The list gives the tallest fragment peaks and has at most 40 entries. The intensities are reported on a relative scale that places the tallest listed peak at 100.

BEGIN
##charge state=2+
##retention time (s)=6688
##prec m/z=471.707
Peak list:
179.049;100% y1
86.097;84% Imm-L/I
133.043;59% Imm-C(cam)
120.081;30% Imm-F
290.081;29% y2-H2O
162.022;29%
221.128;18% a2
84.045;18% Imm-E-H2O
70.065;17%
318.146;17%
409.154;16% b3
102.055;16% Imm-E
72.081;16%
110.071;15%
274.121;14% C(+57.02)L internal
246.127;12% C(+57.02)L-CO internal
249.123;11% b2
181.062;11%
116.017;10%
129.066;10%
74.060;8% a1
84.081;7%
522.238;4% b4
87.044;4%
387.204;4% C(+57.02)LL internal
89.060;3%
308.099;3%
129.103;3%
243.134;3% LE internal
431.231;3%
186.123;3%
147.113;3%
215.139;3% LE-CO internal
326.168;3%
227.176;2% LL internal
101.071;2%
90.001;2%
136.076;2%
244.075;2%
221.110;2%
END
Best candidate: TFC(+57.02)LLEC(+57.02)
Estimated confidence: confident, 99%
Elemental formula: C40H63N9O13S2 | Monoisotopic mass: 941.3987 Da | Cleavages seen: 4 of 6 | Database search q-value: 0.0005 | Source protein: Adenine phosphoribosyltransferase (apt, O25296) | Residues: 173-179 | Taxon: Helicobacter pylori | Observed mass: 941.399 Da | Order not shown by the fragments: T1-F2, L5-E6

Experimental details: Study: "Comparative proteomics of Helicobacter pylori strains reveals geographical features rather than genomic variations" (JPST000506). Sample conditions: organism: Helicobacter pylori. The proteins underwent trypsin digestion.